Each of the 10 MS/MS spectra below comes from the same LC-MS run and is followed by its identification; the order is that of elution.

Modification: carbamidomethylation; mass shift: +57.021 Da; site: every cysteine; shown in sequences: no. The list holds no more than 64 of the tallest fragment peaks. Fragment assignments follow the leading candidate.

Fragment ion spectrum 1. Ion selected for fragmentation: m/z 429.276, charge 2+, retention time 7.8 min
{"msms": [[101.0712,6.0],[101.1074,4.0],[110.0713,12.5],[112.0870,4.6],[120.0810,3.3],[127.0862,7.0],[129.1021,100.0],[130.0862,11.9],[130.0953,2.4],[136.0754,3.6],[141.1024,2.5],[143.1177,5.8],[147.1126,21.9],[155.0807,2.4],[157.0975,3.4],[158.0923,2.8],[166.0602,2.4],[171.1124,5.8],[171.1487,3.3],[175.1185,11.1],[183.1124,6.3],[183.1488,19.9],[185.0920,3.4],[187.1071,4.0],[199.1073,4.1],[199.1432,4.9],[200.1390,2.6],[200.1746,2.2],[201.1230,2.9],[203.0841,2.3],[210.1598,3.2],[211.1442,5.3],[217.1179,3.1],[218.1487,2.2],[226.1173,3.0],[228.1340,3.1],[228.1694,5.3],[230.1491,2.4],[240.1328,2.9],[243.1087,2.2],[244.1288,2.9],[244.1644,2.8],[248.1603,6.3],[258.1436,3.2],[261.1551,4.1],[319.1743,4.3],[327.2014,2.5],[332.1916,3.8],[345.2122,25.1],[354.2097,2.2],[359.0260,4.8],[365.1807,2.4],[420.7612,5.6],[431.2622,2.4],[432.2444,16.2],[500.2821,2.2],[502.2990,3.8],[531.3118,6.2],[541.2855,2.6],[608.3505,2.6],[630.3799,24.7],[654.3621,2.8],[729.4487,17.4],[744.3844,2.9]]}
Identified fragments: y1 147.11; y2 248.16; y3 345.21; y4 432.24; y5 531.31; y6 630.38; y7 729.45; b2 228.17; y1-H2O 129.10; y1-NH3 130.09; y2-H2O 230.15; y3-H2O 327.20; b2-H2O 210.16; b2-NH3 211.14; a1 101.11; a2 200.17; precursor-NH3++ 420.76
Proposed sequence: KVVVSPTK, 0.99
Chemical formula: C39H72N10O11
Intensity explained: 57%

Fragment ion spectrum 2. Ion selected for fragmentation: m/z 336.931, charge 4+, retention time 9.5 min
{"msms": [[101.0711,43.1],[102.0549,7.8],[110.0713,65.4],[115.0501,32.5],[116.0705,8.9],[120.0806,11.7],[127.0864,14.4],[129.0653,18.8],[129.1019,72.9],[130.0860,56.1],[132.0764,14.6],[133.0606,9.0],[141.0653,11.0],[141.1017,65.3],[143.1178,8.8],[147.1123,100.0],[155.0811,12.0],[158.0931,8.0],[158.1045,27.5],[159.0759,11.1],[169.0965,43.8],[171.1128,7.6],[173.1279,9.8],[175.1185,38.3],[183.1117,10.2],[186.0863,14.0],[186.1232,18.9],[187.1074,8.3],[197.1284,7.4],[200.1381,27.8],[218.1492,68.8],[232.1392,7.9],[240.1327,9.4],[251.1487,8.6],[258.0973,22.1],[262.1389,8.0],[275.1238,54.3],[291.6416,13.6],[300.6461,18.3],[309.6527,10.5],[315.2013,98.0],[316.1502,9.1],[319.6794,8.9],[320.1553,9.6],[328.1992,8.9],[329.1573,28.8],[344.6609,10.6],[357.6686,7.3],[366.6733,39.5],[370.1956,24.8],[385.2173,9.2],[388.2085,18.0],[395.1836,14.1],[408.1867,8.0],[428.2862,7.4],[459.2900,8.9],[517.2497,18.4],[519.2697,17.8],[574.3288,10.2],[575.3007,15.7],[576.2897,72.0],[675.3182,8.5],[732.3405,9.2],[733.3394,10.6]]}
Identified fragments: y1 147.11; y2 218.15; y3 315.20; y3++ 158.10; y4 428.29; b2 275.12; b3 388.21; b4 517.25; b5++ 309.65; b6 675.32; b7 732.34; b7++ 366.67; b8++ 395.18; y1-H2O 129.10; y1-NH3 130.09; y2-H2O 200.14; b3-H2O 370.20; b5-H2O++ 300.65; b6-H2O++ 329.16; b7-H2O++ 357.67; GG internal 115.05; TG-H2O internal 141.07; PA-CO internal 141.10; GQ-CO internal 158.09; TG internal 159.08; PA internal 169.10; GQ internal 186.09; HI internal 251.15; imm(Q) 101.07; imm(E) 102.05; imm(H) 110.07
Proposed sequence: HHIETGGGQLPAK, 0.99
Chemical formula: C58H93N19O18
Intensity explained: 69%

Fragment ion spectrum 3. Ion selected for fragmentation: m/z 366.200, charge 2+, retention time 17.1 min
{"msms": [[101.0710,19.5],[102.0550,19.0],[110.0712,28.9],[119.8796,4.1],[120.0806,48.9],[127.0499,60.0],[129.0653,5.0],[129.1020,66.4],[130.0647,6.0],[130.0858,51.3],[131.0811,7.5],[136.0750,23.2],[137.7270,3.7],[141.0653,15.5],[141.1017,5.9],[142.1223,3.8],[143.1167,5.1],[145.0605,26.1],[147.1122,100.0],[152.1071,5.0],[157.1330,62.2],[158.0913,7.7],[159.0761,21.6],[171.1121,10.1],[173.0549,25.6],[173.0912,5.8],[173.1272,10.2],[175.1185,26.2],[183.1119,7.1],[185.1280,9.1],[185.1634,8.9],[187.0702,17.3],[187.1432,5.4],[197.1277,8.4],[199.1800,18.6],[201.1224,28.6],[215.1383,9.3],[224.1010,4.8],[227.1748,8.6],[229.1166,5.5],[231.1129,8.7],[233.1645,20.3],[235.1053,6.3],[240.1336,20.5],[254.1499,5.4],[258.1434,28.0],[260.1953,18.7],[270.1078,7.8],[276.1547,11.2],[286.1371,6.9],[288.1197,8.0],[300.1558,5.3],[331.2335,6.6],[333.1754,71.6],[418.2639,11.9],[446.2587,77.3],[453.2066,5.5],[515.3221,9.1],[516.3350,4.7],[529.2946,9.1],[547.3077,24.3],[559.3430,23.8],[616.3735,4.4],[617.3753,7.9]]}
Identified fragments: y1 147.11; y2 276.15; y3 333.18; y4 446.26; y5 559.34; b2 173.05; b3 286.14; y1-H2O 129.10; y1-NH3 130.09; a2 145.06; a3 258.14; LGE internal 300.16; imm(E) 102.06
Proposed sequence: GDILGEK, 0.98
Chemical formula: C31H54N8O12
Intensity explained: 42%

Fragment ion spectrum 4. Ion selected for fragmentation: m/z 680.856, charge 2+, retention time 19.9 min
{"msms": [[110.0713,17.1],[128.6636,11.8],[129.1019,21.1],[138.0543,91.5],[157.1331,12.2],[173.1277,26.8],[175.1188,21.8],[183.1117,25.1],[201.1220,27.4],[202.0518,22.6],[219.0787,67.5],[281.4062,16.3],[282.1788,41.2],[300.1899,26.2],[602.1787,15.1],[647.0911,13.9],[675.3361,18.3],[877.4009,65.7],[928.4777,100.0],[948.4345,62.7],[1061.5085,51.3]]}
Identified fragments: y1 175.12; y7 675.34; y9 877.40; y10 948.43; y11 1061.51; b2 201.12; b3 300.19; b2-H2O 183.11; b3-H2O 282.18; a2 173.13
Proposed sequence: VTVLASDGSSTPAR, 0.90
Chemical formula: C56H97N17O22
Intensity explained: 49%

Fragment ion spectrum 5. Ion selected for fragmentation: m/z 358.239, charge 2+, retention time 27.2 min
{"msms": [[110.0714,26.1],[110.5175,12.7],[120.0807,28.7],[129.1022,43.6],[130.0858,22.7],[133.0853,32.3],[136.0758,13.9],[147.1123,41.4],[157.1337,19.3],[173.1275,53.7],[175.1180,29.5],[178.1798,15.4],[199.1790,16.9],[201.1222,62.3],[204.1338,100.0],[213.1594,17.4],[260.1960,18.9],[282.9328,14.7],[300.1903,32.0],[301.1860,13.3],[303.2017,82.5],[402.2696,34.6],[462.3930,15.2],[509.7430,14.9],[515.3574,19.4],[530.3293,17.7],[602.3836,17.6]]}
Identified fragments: y1 147.11; y2 204.13; y3 303.20; y4 402.27; y5 515.36; y6 602.38; b2 201.12; y1-H2O 129.10; y1-NH3 130.09; a2 173.13; LV internal 213.16; SLV internal 300.19
Proposed sequence: LSLVVGK, 0.99
Chemical formula: C33H62N8O9
Intensity explained: 65%

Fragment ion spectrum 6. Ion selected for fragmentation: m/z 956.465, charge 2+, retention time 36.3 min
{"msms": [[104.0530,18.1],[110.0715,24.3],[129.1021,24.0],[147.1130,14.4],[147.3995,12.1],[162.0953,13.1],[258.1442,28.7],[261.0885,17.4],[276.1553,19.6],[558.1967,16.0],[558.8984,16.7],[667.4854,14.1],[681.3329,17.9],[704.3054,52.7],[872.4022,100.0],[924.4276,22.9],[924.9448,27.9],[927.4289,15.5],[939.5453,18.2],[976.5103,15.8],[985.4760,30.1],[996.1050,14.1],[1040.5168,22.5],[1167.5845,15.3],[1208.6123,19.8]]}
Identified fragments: y1 147.11; y2 276.16; y6 704.31; y8 872.40; y9 985.48; b6 681.33; b8 927.43; b9 1040.52; b11 1208.61; y1-H2O 129.10; y2-H2O 258.14; y11-CH4SO 1167.58; ME internal 261.09; PDTDE internal 558.20; imm(M) 104.05; imm(H) 110.07
Proposed sequence: GLMELHM(ox)VLPAPDTDEK, 0.85
Chemical formula: C82H134N20O28S2
Intensity explained: 74%

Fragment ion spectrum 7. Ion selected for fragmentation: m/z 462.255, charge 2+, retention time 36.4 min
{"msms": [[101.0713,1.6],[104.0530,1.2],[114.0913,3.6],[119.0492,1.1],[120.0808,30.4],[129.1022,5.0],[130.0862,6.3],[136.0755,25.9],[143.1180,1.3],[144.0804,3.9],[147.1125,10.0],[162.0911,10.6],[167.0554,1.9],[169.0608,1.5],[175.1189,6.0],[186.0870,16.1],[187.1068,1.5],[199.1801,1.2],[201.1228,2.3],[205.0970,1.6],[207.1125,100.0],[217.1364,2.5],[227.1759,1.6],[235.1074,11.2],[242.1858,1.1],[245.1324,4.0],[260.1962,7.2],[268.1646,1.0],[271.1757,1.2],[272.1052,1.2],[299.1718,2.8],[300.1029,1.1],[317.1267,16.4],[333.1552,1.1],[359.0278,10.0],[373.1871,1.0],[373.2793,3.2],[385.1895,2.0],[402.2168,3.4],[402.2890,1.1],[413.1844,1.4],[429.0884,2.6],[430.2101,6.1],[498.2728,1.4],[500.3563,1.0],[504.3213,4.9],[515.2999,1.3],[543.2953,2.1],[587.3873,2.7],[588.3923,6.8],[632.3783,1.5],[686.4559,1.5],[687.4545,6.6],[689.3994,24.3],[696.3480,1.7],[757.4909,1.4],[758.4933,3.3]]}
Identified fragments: y1 147.11; y2 260.20; y3 373.28; y4 504.32; y5 632.38; y6 689.40; b2 235.11; y1-H2O 129.10; y1-NH3 130.09; y2-H2O 242.19; a2 207.11; GQ internal 186.09; LL-CO internal 199.18; FG internal 205.10; ML-CO internal 217.14; LL internal 227.18; ML internal 245.13; GQM internal 317.13; FGQ internal 333.16; QML internal 373.19; GQML internal 430.21; imm(Q) 101.07; imm(M) 104.05; imm(F) 120.08
Proposed sequence: SFGQMLLK, 0.99
Chemical formula: C42H70N10O11S
Intensity explained: 69%

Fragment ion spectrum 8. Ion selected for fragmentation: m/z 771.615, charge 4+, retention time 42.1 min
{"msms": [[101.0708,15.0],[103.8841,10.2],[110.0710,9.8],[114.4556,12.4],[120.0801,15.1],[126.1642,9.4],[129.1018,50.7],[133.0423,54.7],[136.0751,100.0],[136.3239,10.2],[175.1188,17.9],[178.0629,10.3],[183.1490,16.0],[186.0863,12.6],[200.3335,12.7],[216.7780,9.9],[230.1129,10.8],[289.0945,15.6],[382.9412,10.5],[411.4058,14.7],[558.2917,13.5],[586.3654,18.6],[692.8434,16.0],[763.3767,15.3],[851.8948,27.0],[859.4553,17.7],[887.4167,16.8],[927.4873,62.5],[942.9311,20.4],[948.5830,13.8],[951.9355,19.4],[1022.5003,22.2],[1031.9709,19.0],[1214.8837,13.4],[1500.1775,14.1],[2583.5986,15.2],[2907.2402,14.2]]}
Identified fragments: y1 175.12; y6 586.37; y9 927.49; y13++ 692.84; y16++ 851.89; y17++ 887.42; b8 859.46; b9 1022.50; y15-NH3++ 763.38; y18-NH3++ 942.93; a2 183.15; SAA internal 230.11; CQ internal 289.09; PPSLY internal 558.29; imm(Q) 101.07; imm(C(cam)) 133.04; imm(Y) 136.08
Proposed sequence: IPPSLYSTYCQACSAAEEKPEDAALGVR, 0.90
Chemical formula: C132H207N35O46S2
Intensity explained: 61%

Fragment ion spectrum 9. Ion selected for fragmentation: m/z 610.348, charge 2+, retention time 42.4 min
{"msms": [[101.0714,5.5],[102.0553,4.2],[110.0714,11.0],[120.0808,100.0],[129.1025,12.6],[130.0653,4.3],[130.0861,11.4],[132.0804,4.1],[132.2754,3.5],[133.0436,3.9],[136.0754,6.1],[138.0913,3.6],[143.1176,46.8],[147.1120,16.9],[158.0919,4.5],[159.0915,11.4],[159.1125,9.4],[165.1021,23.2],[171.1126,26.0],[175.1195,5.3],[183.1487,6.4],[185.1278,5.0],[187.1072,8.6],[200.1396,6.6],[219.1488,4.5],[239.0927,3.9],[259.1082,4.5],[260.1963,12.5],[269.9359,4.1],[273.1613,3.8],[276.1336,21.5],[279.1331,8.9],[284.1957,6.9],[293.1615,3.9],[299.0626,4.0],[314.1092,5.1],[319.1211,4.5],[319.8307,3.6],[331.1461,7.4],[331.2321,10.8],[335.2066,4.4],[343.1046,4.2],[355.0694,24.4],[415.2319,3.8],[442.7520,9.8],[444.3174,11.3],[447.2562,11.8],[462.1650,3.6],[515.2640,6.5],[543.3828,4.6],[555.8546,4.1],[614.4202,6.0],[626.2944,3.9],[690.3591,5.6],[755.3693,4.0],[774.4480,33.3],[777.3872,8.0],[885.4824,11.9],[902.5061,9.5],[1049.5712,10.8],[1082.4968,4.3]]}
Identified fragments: y1 147.11; y2 260.20; y3 331.23; y4 444.32; y5 543.38; y6 614.42; y7 774.45; y8 902.51; y9 1049.57; b2 171.11; y1-H2O 129.10; y1-NH3 130.09; y8-NH3 885.48; a2 143.12; LA internal 185.13; FQ internal 276.13; AVL internal 284.20; imm(Q) 101.07; imm(F) 120.08; imm(C(cam)) 133.04
Proposed sequence: AVFQCAVLALK, 0.99
Chemical formula: C56H94N14O14S
Intensity explained: 58%

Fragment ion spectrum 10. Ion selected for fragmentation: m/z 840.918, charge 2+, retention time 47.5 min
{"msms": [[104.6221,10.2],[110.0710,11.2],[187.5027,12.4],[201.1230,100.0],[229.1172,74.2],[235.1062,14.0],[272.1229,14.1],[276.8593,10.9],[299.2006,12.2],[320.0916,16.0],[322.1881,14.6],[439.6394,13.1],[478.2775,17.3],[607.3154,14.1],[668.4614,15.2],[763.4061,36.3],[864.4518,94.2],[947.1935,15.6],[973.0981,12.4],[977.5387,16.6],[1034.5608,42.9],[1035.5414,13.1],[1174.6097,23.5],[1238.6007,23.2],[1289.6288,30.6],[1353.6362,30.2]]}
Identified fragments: y2 322.19; y4 478.28; y5 607.32; y7 763.41; y8 864.45; y9 977.54; y10 1034.56; y12 1238.60; y13 1353.64; b2 229.12; y12-CH4SO 1174.61; a2 201.12; VDG internal 272.12; DGM(ox) internal 320.09
Proposed sequence: DIVDGM(ox)GITGVEGVFR, 0.99
Chemical formula: C72H117N19O25S
Intensity explained: 75%

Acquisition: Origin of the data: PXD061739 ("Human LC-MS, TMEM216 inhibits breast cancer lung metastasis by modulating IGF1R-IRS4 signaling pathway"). Species of origin: Homo sapiens. Anti-Flag affinity purification from Flag-TMEM216 293FT cell extracts, SDS-PAGE with Coomassie staining, band excision, trypsin digestion, nanoLC-MS/MS on Q Exactive, MASCOT search. Sample details: strain: 293FT; material: cells; genotype: Flag-TMEM216 expression; treatment: Flag pull-down, bait TMEM216; extract: anti-Flag affinity eluate, SDS-PAGE gel band. enzyme=trypsin. Which instrument and fragmentation? Q Exactive and HCD.